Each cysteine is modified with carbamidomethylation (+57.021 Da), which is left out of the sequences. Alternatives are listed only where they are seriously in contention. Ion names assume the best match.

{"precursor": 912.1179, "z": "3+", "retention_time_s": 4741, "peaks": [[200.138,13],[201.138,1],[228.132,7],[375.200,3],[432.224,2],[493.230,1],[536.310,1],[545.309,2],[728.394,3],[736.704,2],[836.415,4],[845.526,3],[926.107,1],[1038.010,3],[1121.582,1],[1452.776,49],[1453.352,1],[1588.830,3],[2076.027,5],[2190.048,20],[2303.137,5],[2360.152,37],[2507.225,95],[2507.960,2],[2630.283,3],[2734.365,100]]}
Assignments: y4 = 536.31 | y10 = 1121.58 | y14 = 1588.83 | y18++ = 1038.01 | y19 = 2190.05 | y20 = 2303.14 | y21 = 2360.15 | y22 = 2507.23 | y22+++ = 836.42 | b2 = 228.13 | b3 = 375.20 | b4 = 432.22 | b5 = 545.31 | a2 = 200.14 | a2 13C = 201.14
Rank 1: NIFGIDGYEHPQELTNAALDFIEK
Assignment confidence: very likely
Mods: none; Monoisotopic mass: 2733.3286 Da; Explained intensity: 54%; Bond coverage: 8 of 23; Organism: Cuniculiplasma divulgatum; Order taken from the database: N1-I2, G7-H10, P11-L14, T15-D20, F21-K24

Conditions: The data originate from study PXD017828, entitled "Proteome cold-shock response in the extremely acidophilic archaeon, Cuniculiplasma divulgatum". Species sampled: Cuniculiplasma divulgatum. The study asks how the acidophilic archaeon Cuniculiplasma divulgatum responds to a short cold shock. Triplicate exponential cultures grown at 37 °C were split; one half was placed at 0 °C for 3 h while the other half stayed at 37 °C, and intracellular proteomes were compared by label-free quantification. Sample conditions: strain: S5 (JCM 30642T); material: cells; medium: modified DSMZ medium 88. Proteins were proteolysed with trypsin.